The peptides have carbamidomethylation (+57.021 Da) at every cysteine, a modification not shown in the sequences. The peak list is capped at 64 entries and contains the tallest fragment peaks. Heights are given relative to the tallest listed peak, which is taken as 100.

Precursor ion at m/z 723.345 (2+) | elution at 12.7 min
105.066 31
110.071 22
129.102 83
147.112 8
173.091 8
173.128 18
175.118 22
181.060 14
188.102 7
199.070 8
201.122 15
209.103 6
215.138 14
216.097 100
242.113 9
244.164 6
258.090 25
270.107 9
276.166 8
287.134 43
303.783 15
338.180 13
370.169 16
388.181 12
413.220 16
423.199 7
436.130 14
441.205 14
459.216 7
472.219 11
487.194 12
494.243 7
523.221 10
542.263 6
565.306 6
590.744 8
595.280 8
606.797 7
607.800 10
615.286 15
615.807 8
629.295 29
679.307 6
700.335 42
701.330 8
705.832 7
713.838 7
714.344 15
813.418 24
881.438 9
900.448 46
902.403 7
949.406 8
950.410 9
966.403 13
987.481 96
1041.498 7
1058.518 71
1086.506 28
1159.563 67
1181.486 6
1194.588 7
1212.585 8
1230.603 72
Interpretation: SQATASSLASEHTR (0.90)
Chemical formula: C57H96N20O24; Intensity explained: 65%; Bond coverage: 12 of 13; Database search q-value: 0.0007; Source protein: Intraflagellar transport protein 74 homolog (LOC116293061, A0A6P8HMR9); Measured neutral mass: 1444.675 Da
Peaks accounted for: 175.118: y1 +R, 276.166: y2 +T, 413.220: y3 +H, 542.263: y4 +E, 629.295: y5 +S, 700.335: y6 +A, 813.418: y7 +L, 900.448: y8 +S, 987.481: y9 +S, 494.243: y9 2+, 1058.518: y10 +A, 1159.563: y11 +T, 1230.603: y12 +A, 615.807: y12 2+, 216.097: b2 +SQ, 287.134: b3 +A, 388.181: b4 +T, 459.216: b5 +A, 1041.498: y10-NH3, 1212.585: y12-H2O, 606.797: y12-H2O 2+, 199.070: b2-NH3, 270.107: b3-NH3, 370.169: b4-H2O, 441.205: b5-H2O, 188.102: a2, 714.344: prec-H2O 2+, 173.091: internal AT, 173.128: internal SL-CO, 201.122: internal SL, 110.071: Imm-H

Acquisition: The sample was taken from Actinia fragacea. The protease here was trypsin. Tandem mass spectra were obtained on Q Exactive HF by means of HCD fragmentation.